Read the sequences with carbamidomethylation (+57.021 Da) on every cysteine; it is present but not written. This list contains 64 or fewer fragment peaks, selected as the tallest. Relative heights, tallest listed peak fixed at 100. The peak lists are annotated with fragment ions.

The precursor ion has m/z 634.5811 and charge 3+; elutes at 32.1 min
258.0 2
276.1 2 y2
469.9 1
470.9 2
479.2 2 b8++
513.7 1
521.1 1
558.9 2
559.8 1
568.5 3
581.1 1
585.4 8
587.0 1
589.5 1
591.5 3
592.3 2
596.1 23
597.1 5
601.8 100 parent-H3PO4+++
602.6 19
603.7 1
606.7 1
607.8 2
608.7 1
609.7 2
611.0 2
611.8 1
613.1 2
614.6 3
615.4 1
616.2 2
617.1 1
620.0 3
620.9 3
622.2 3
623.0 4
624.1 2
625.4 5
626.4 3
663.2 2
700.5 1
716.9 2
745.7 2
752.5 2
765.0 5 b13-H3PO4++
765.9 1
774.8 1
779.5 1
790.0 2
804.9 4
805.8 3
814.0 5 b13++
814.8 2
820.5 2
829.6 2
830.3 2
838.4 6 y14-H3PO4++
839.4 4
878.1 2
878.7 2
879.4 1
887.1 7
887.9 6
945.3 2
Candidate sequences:
- KPEDSERDS(ph)DEEEEK (prob. 98%)
PTMs: phosphorylation on S9
Elemental formula: C71H113N20O39P
Theoretical neutral mass: 1900.7211 Da
Error: +0.2 ppm
Matched intensity: 41%
Cleavages seen: 2 of 14
Protein: AT-rich interactive domain-containing protein 4A (Arid4a, F8VPQ2)
Protein positions: 537-551

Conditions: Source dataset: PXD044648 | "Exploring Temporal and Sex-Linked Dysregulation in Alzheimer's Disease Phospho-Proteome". Sample organism: Mus musculus. Sample details: material: hippocampus; time: 9 months of age; extract: TiO2-enriched phosphopeptides. The protein sample was treated with trypsin for digestion. Mass spectrometer LTQ Orbitrap Elite, fragmentation CID. Fragment masses are of low resolution, good to about 0.5 m/z.